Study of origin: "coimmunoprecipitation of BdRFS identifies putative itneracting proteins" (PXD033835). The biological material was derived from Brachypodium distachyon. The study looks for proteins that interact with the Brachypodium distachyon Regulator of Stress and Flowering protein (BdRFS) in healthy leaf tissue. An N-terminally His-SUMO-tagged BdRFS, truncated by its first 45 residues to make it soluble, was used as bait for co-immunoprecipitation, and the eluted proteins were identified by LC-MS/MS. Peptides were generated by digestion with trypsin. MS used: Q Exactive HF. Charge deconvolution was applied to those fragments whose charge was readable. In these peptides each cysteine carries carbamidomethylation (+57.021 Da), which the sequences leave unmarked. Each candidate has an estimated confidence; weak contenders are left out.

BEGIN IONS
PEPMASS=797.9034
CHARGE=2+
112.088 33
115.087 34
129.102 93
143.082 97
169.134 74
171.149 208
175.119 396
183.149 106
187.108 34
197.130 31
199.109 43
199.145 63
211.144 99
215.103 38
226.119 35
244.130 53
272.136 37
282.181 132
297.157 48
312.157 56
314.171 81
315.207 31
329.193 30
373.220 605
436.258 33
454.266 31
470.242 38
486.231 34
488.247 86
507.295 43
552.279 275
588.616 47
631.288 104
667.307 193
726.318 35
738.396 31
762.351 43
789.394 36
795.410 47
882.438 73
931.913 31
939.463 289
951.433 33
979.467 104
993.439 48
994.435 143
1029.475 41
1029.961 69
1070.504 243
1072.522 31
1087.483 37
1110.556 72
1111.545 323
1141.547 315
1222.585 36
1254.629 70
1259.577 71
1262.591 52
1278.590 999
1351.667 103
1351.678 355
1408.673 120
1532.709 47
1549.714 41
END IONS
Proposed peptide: AATPLAMGSGHIDPTR, 0.99
Theoretical neutral mass: 1593.7933 Da | Matched intensity: 46% | Backbone bonds with an ion: 12 of 15 | Source protein: Subtilisin-like protease (LOC100823367, A0A2K2DA75) | Position in protein: 608-623 | Species: Brachypodium distachyon | Precursor neutral mass: 1593.792 Da
Ion assignments:
mz,ion
112.088,immonium R-NH3
115.087,a2
143.082,b2
175.119,y1
183.149,int(PL-CO)
199.109,int(TP)
211.144,int(PL)
226.119,b3-H2O
244.130,b3
282.181,int(PLA)
373.220,y3
436.258,b5-H2O
454.266,b5
470.242,int(PLAMG)
488.247,y4
507.295,b6-H2O
738.396,y6
789.394,precursor-NH3++
795.410,y7
882.438,y8
939.463,y9
1070.504,y10
1141.547,y11
1222.585,b13
1254.629,y12
1351.678,y13